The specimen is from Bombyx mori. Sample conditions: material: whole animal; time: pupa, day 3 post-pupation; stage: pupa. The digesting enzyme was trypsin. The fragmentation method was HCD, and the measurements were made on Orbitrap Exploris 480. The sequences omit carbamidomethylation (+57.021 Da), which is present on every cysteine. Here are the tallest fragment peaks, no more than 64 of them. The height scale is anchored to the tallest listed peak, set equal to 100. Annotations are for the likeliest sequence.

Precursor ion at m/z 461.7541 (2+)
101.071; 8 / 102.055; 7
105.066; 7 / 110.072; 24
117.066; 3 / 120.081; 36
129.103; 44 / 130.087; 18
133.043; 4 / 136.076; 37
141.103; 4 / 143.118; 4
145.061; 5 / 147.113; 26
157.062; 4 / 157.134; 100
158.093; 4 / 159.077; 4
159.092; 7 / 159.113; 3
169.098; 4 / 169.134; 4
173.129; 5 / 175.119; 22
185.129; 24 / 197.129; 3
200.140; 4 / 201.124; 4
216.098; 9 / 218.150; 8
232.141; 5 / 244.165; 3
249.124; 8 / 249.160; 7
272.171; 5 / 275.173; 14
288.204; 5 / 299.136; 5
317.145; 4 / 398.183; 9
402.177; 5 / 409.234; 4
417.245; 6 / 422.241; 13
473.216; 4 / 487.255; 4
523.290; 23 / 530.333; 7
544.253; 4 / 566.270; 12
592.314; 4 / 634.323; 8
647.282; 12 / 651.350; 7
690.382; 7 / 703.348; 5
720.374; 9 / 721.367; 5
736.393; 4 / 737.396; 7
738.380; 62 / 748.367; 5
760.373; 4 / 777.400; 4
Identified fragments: 147.11 = y1 +K, 218.15 = y2 +A, 275.17 = y3 +G, 422.24 = y4 +F, 523.29 = y5 +T, 651.35 = y6 +Q, 738.38 = y7 +S, 185.13 = b2 +AL, 129.10 = y1-H2O, 130.09 = y1-NH3, 200.14 = y2-H2O, 201.12 = y2-NH3, 634.32 = y6-NH3, 720.37 = y7-H2O, 157.13 = a2, 244.17 = a3, 216.10 = int. SQ, 249.12 = int. TF, 299.14 = int. SQT-H2O, 317.15 = int. SQT, 101.07 = immonium Q, 120.08 = immonium F
Candidates:
  ALSQTFGAK (very high)
PTMs: none; Mass error: +1.8 ppm; Matched intensity: 60%; Backbone bonds with an ion: 7 of 8; Protein's organism: Bombyx mori; Order not fixed by the main ion series: A1-L2